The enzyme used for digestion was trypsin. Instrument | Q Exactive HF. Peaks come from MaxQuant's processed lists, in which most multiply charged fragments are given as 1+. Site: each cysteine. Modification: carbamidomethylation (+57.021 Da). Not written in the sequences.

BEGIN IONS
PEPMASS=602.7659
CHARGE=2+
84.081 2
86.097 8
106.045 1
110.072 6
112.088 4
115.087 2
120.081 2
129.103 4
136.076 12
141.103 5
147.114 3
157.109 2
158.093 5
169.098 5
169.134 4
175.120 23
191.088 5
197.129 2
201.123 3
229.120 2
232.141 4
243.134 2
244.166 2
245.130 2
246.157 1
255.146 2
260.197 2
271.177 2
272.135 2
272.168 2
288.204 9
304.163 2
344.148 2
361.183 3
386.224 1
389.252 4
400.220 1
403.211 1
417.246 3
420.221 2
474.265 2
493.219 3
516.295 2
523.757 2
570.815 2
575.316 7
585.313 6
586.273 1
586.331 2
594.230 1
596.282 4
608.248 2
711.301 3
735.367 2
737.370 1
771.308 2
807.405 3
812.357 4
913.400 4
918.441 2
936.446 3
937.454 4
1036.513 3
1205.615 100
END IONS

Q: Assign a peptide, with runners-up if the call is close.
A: GAYTTDGSNYR
Estimated confidence: almost certain
Lower-ranked matches: none

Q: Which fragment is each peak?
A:
* 112.088 = imm R-NH3
* 136.076 = imm Y
* 157.109 = y1-H2O
* 158.093 = y1-NH3
* 175.120 = y1
* 596.282 = y5
* 711.301 = y6
* 812.357 = y7
* 913.400 = y8